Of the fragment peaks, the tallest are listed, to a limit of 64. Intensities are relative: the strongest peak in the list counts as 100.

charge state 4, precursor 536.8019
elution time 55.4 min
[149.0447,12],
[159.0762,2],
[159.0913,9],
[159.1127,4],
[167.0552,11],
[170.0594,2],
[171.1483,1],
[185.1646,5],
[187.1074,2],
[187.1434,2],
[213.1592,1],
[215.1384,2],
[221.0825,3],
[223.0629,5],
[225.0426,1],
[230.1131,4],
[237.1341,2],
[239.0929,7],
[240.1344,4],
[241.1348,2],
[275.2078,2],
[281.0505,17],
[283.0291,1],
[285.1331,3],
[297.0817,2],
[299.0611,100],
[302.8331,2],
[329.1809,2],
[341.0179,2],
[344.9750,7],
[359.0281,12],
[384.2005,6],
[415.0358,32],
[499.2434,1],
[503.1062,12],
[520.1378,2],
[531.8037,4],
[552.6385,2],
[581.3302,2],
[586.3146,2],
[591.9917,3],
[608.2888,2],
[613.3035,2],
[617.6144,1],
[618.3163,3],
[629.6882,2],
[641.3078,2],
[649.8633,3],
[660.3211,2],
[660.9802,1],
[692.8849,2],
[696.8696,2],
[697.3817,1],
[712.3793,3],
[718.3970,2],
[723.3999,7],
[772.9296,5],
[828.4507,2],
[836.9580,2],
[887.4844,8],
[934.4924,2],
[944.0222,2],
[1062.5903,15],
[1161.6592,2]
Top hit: ASVITQVFHVPLEERKYK
Match confidence: 99%
Modifications: none; Elemental formula: C99H158N26O27; Theoretical neutral mass: 2143.1790 Da; Mass error: -0.2 ppm; Source protein: Vigilin (Hdlbp, Q8VDJ3); Species: Mus musculus; Measured neutral mass: 2143.178 Da
Peak labels: 1062.5903 y_8; 887.4844 y_14²⁺; 723.3999 y_11²⁺; 772.9296 y_12²⁺; 240.1344 b_3-H2O; 531.8037 y_8²⁺; 591.9917 y_14³⁺; 649.8633 y_10²⁺; 1161.6592 y_9; 629.6882 y_15³⁺; 836.9580 y_13²⁺; 828.4507 b_8-H2O; 944.0222 y_15²⁺; 159.0762 b_2; 581.3302 y_9²⁺; 241.1348 b_3-H2O iso1

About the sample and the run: Taxonomy: Mus musculus. Recorded for this sample: strain: NRAS-mutated mouse melanoma cells; material: cultured melanoma cells; medium: HAM F-12 with 10% fetal bovine serum; extract: anti-ARAF immunoprecipitation, on-bead tryptic digest. Enzymatic digestion was performed using trypsin. The spectra come from Q Exactive HF-X, and fragmentation was by HCD.